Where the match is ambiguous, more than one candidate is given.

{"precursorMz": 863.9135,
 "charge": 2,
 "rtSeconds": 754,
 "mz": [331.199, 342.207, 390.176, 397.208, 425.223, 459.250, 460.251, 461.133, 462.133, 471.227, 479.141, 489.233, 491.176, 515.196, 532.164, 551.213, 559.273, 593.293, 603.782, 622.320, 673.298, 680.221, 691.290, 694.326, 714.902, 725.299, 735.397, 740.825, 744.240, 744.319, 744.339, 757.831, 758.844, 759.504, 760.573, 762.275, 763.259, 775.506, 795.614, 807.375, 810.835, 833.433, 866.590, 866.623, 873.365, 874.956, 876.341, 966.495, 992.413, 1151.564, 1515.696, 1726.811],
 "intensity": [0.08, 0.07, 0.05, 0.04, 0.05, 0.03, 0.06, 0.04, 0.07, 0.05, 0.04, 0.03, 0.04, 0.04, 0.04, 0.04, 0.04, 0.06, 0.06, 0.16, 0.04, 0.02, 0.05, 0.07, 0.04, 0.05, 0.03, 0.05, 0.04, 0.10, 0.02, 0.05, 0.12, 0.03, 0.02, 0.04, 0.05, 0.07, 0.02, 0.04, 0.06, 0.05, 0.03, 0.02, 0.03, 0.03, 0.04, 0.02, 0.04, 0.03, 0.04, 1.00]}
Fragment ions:
m/z 331.20: y3 +SPK
m/z 459.25: y4 +Q
m/z 622.32: y5 +Y
m/z 735.40: y6 +I
m/z 1151.56: y10
m/z 757.83: y13 2+ +EM(+15.99)S
m/z 807.38: y14 2+ +V
m/z 342.21: b3 +IVE
m/z 489.23: b4 +M(+15.99)
m/z 691.29: b6 +SD
m/z 992.41: b9 +AET
m/z 471.23: b4-H2O
m/z 673.30: b6-H2O
m/z 744.32: b7-H2O
m/z 873.37: b8-H2O
m/z 1726.81: precursor
m/z 479.14: internal-EM(+15.99)SD
Best candidate: IVEM(+15.99)SDAETIYQSPK (confident, 99%)
Mods: oxidation on M4
Chemical formula: C74H119N17O28S
Calculated monoisotopic mass: 1725.8131 Da
Organism: Akkermansia muciniphila
Residues whose order the peaks leave open: A7-T9, S13-K15

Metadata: Taxon: Akkermansia muciniphila ATCC BAA-835. Enzyme: trypsin. The instrument used was timsTOF Pro.